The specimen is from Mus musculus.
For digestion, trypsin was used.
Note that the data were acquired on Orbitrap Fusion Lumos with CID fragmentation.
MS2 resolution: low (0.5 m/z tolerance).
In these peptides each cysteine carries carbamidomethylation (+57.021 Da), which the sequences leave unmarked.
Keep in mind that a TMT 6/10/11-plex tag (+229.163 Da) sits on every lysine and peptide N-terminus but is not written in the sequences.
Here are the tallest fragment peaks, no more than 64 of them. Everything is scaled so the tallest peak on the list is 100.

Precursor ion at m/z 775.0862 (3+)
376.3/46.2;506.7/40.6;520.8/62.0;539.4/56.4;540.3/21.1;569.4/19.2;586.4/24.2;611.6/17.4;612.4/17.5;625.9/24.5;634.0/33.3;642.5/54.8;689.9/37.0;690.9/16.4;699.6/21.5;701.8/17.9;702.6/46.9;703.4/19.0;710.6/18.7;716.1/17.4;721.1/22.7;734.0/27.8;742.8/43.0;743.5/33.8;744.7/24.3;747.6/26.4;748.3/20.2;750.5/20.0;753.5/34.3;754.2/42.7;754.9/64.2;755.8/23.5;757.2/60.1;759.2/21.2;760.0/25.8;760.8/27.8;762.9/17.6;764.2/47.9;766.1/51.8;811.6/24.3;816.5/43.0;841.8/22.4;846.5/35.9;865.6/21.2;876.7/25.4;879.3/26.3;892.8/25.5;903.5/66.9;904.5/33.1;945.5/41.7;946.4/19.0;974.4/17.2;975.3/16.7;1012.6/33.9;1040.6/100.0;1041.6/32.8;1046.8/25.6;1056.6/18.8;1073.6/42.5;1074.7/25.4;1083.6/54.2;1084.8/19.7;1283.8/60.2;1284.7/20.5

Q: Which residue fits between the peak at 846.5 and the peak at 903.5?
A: The gap amounts to 57.0; the matching residue is glycine (G) at residue mass 57.0.

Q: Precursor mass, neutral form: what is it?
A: 2322.237 Da, i.e. (m/z − 1.00728) × 3.

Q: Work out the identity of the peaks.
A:
376.3,y1
539.4,y2
702.6,y3
816.5,y4
945.5,y5
1073.6,y6
1283.8,y8
642.5,y8++
586.4,b3
846.5,b5
903.5,b6
1040.6,b7
520.8,b7++
625.9,b9++
689.9,b10++
811.6,b12++
1056.6,y6-NH3
569.4,b8++ or b3-NH3
540.3,y2 isotope
703.4,y3 isotope
904.5,b6 isotope
946.4,y5 isotope
1041.6,b7 isotope
1074.7,y6 isotope
1284.7,y8 isotope

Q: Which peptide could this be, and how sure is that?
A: ENILFGHPLQENYYK
Confidence: very high